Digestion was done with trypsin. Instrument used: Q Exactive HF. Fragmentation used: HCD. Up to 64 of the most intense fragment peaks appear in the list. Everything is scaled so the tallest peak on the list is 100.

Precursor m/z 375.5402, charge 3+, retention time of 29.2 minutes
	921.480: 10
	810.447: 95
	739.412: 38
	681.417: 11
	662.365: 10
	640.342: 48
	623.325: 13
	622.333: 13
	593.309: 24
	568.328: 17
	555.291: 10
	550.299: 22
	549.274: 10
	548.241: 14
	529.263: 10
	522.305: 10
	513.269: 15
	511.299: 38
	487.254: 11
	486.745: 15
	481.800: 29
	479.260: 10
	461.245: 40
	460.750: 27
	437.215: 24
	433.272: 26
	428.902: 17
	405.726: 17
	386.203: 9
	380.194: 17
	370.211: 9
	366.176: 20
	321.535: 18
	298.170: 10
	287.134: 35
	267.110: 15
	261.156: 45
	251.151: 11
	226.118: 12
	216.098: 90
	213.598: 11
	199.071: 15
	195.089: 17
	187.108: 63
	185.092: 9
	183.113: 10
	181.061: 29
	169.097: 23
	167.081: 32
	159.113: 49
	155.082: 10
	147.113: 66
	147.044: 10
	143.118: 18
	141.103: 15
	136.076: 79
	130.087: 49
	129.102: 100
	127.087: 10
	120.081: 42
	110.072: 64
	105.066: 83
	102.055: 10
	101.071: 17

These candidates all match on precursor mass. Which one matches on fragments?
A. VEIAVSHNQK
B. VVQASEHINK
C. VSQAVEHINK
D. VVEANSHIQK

The answer is C.

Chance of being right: 99%
Annotated peaks:
* 101.071 = Imm-Q
* 102.055 = Imm-E
* 110.072 = Imm-H
* 129.102 = y1-H2O
* 130.087 = y1-NH3
* 147.113 = y1
* 159.113 = a2
* 169.097 = b2-H2O
* 187.108 = b2
* 216.098 = int SQ
* 251.151 = int HI
* 261.156 = y2
* 267.110 = int EH
* 287.134 = int SQA
* 366.176 = int VEH
* 370.211 = y6(2+)
* 380.194 = int EHI
* 386.203 = b4
* 405.726 = y7(2+)
* 437.215 = int AVEH
* 460.750 = y8-H2O(2+)
* 461.245 = y8-NH3(2+)
* 479.260 = int VEHI
* 511.299 = y4
* 513.269 = y9(2+)
* 622.333 = y5-H2O
* 640.342 = y5
* 739.412 = y6
* 810.447 = y7
* 921.480 = y8-NH3